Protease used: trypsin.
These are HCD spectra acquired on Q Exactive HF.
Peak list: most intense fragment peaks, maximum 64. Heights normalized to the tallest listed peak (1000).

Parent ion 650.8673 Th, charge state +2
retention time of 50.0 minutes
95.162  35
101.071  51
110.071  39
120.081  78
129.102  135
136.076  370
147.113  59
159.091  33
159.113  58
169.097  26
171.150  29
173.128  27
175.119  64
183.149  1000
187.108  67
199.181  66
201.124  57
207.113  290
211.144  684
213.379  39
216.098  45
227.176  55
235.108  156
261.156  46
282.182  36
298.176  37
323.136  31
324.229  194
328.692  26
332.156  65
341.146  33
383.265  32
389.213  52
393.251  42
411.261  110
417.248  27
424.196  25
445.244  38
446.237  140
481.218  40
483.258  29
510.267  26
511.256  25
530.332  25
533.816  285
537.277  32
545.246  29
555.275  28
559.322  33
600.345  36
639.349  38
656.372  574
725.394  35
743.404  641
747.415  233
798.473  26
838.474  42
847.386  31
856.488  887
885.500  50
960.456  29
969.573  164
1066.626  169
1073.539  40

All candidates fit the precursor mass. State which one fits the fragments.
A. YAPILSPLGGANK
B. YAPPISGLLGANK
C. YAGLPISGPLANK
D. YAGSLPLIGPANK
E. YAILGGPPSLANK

Option A, YAPILSPLGGANK.

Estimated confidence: very strong, 99%
Ions assigned: {"129.102": "y1-H2O", "136.076": "immonium Y", "147.113": "y1", "169.097": "int AP", "173.128": "int LS-CO", "183.149": "int PI-CO", "199.181": "int IL-CO", "201.124": "int LS", "207.113": "a2", "211.144": "int PI", "227.176": "int IL", "235.108": "b2", "261.156": "y2", "282.182": "int API", "298.176": "int LSP", "324.229": "int PIL", "328.692": "y7++", "332.156": "b3", "389.213": "y4", "411.261": "int PILS", "417.248": "a4", "445.244": "b4", "446.237": "y5", "510.267": "int PLGGAN", "533.816": "y11++", "559.322": "y6", "639.349": "y7-NH3", "656.372": "y7", "725.394": "y8-H2O", "743.404": "y8", "838.474": "y9-H2O", "856.488": "y9", "969.573": "y10", "1066.626": "y11"}